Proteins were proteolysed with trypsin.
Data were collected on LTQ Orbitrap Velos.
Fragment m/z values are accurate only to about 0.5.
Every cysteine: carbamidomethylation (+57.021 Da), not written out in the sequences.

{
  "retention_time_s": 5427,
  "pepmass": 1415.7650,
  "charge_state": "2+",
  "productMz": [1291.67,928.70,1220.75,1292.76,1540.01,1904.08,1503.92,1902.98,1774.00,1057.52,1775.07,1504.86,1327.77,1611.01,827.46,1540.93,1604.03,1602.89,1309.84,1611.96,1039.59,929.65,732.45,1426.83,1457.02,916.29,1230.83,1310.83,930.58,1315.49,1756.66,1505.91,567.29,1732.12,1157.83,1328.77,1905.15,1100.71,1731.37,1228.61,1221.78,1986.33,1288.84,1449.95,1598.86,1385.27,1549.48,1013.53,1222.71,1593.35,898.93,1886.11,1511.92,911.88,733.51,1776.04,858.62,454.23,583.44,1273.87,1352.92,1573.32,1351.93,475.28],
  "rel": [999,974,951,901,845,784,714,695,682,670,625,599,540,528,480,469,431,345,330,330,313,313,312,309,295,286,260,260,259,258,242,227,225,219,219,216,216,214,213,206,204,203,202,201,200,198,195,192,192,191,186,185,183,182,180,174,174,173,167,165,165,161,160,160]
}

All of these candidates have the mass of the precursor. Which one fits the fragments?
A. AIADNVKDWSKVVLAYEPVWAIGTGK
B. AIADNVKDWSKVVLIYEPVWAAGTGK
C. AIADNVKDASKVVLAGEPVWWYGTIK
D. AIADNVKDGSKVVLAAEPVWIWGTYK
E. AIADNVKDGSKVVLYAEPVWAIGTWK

Answer: A
Ion types: b and y; matched: 20 for A, 12 for B, 3 for C, 4 for D and 6 for E.

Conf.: 0.99
Labelled peaks:
y5 475.28
b6-NH3 567.29
y7 732.45
y7 isotope 733.51
b8 827.46
y9 928.70
y9 isotope 929.65
b9 1013.53
y10-H2O 1039.59
y10 1057.52
b10 1100.71
y11 1220.75
y11 isotope 1221.78
b11 1228.61
y22++ 1230.83
y12 1291.67
y12 isotope 1292.76
b12-H2O 1309.84
b12-H2O isotope 1310.83
b12 1327.77
b12 isotope 1328.77
b13 1426.83
y14 1503.92
y14 isotope 1504.86
a14 1511.92
b14 1540.01
b14 isotope 1540.93
y15 1602.89
b15 1611.01
b15 isotope 1611.96
b16 1774.00
b16 isotope 1775.07
b17-NH3 1886.11
b17 1902.98
b17 isotope 1904.08